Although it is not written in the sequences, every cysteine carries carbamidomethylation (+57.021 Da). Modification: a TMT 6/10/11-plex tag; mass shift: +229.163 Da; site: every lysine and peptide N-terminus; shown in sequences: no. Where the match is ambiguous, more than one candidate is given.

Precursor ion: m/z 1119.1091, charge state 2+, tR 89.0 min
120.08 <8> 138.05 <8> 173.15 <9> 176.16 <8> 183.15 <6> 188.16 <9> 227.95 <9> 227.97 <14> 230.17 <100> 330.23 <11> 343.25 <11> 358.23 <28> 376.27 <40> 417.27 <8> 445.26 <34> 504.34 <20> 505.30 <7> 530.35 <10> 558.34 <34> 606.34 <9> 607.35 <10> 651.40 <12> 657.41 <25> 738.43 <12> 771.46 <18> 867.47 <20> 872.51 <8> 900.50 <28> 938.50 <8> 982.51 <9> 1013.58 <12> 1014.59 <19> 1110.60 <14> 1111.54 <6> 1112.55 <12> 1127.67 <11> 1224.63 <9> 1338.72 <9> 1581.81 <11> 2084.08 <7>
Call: QSLVNELLEDESFQK
Certainty: very high, 99%
PTMs: only the fixed ones | Protein match: RE53401p (Dmel\CG1142, Q8STI6) | Neutral mass: 2236.204 Da | Residues whose order the peaks leave open: none
Matched peaks:
230.17,cleaved tag
376.27,y1
445.26,b2
558.34,b3
358.23,b1
900.50,b6
657.41,b4
867.47,y5
504.34,y2
771.46,b5
1110.60,parent-NH3²⁺
1013.58,b7
651.40,y3
738.43,y4
330.23,a1
530.35,a3
1224.63,y8
982.51,y6
872.51,a6
417.27,a2
120.08,immonium F
1111.54,y7

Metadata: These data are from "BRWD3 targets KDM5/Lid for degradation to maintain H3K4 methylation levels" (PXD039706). Organism of origin: Drosophila melanogaster. Sample conditions: material: embryos; time: 18-24 h after egg laying; extract: anti-HA immunoprecipitation; mixed conditions: BRWD3-HA IP and Oregon-R control IP, 3 replicates each. The digesting enzyme was trypsin. Instrument: Orbitrap Fusion (fragmentation by HCD).